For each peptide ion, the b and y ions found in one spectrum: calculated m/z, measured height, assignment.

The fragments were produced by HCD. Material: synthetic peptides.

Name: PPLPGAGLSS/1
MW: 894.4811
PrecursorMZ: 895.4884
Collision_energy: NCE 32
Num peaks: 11
195.113 5 b2
308.197 14 b3
405.250 5 b4
462.271 5 b5
533.308 8 b6
588.299 100 y7
590.330 6 b7
701.383 7 y8
703.414 8 b8
790.446 4 b9
798.436 7 y9

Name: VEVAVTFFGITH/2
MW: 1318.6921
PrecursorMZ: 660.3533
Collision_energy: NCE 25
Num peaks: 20
156.077 5 y1
229.118 100 b2
257.124 13 y2
328.187 42 b3
370.208 5 y3
399.224 56 b4
427.230 18 y4
461.245 5 y8²⁺
498.292 16 b5
546.298 9 y10²⁺
574.298 22 y5
599.340 4 b6
721.367 31 y6
746.408 1 b7
822.414 91 y7
893.477 1 b8
921.483 48 y8
992.520 60 y9
1091.588 46 y10
1220.631 3 y11

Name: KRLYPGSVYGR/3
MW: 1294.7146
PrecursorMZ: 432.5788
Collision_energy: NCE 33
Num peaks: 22
175.119 19 y1
198.106 2 y3²⁺
232.140 21 y2
247.640 2 y4²⁺
281.179 4 b4²⁺
285.203 6 b2
329.705 5 b5²⁺
358.216 5 b6²⁺
368.193 9 y7²⁺
395.204 100 y3
398.287 5 b3
401.732 7 b7²⁺
451.266 1 b8²⁺
494.272 32 y4
561.351 32 b4
581.304 38 y5
584.317 2 y10²⁺
638.326 56 y6
715.425 10 b6
735.378 15 y7
802.457 12 b7
901.525 2 b8

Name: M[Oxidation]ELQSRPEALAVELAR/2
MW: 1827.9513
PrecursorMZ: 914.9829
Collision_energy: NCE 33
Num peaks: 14
175.119 62 y1
277.085 8 b2
359.240 38 y3
390.169 15 b3
586.292 8 b10²⁺
612.857 8 y11²⁺
621.811 15 b11²⁺
656.373 8 y12²⁺
761.361 8 b6
776.944 100 y14²⁺
841.465 15 y15²⁺
842.509 23 y8
1068.605 62 y10
1470.726 8 b13

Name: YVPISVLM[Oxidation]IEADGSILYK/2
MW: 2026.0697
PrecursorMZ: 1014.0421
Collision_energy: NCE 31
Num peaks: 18
147.113 39 y1
263.139 55 b2
310.176 72 y2
360.192 42 b3
423.260 59 y3
536.344 25 y4
560.308 20 b5
623.376 20 y5
680.398 75 y6
795.425 38 y7
866.462 72 y8
882.976 100 y16²⁺
995.504 98 y9
1108.589 83 y10
1255.624 84 y11
1368.708 66 y12
1467.776 20 y13
1554.808 43 y14

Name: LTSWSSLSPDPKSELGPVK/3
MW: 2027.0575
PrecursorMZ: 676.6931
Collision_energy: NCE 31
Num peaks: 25
147.113 12 y1
215.139 42 b2
302.171 2 b3
343.234 8 y3
400.255 12 y4
477.785 77 y9²⁺
513.340 16 y5
583.824 38 y11²⁺
627.340 44 y12²⁺
642.382 2 y6
662.314 2 b6
683.882 14 y13²⁺
727.398 40 y14²⁺
729.414 24 y7
770.914 100 y15²⁺
857.509 4 y8
863.954 27 y16²⁺
907.470 58 y17²⁺
954.562 65 y9
957.994 20 y18²⁺
959.483 2 b9
1069.589 3 y10
1166.642 49 y11
1253.674 22 y12
1366.758 2 y13

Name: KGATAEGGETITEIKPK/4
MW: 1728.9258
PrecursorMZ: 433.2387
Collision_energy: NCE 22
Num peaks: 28
147.113 3 y1
243.176 2 y4²⁺
244.166 12 y2
257.161 3 b3
279.648 11 b6²⁺
308.158 10 b7²⁺
310.527 4 y8³⁺
336.669 1 b8²⁺
358.208 30 b4
372.261 7 y3
372.548 2 y10³⁺
391.556 13 y11³⁺
401.190 1 b9²⁺
414.763 13 y7²⁺
429.246 82 b5
451.714 2 b10²⁺
465.287 46 y8²⁺
485.345 8 y4
529.808 16 y9²⁺
586.830 100 y11²⁺
614.387 10 y5
615.310 8 b7
651.351 16 y12²⁺
672.331 6 b8
715.435 32 y6
801.374 3 b9
828.519 5 y7
929.567 2 y8

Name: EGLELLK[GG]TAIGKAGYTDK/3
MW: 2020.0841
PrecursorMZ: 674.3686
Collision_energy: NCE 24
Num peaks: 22
147.113 8 y1
187.071 12 b2
300.155 11 b3
420.217 18 y8²⁺
429.198 13 b4
476.759 12 y9²⁺
512.277 6 y10²⁺
542.282 12 b5
562.801 18 y11²⁺
583.272 8 y5
654.309 13 y6
655.366 15 b6
683.870 80 y12²⁺
719.917 7 b13²⁺
740.412 100 y13²⁺
782.404 6 y7
796.954 93 y14²⁺
839.426 23 y8
861.475 68 y15²⁺
918.017 12 y16²⁺
946.528 9 y17²⁺
952.510 15 y9

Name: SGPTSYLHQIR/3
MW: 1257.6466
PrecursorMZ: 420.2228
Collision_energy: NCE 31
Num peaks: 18
145.061 33 b2
175.119 15 y1
242.114 1 b3
277.164 42 y4²⁺
288.203 18 y2
333.706 22 y5²⁺
415.238 32 y6²⁺
416.262 56 y3
458.754 65 y7²⁺
509.277 100 y8²⁺
542.775 7 b10²⁺
553.320 100 y4
557.804 24 y9²⁺
586.315 8 y10²⁺
666.405 54 y5
829.468 33 y6
916.500 40 y7
1017.548 23 y8

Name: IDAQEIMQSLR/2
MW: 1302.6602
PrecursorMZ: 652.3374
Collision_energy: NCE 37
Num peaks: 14
175.119 62 y1
229.118 100 b2
288.203 12 y2
300.155 12 b3
375.235 28 y3
428.214 8 b4
503.294 27 y4
557.257 9 b5
634.334 74 y5
747.418 60 y6
876.461 79 y7
1004.519 26 y8
1075.556 27 y9
1190.583 21 y10

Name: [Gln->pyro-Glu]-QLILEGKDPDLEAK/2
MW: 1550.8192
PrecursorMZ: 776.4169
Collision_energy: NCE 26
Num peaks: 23
147.113 19 y1
218.150 51 y2
338.207 57 b3
347.193 12 y3
451.292 40 b4
460.277 36 y4
486.753 6 y9²⁺
551.275 16 y10²⁺
580.334 10 b5
607.817 43 y11²⁺
637.356 6 b6
664.359 16 y12²⁺
672.356 100 y6
787.383 30 y7
880.477 71 b8
915.478 13 y8
972.500 87 y9
1092.557 27 b10
1101.542 45 y10
1205.641 11 b11
1214.626 16 y11
1334.684 22 b12
1405.721 8 b13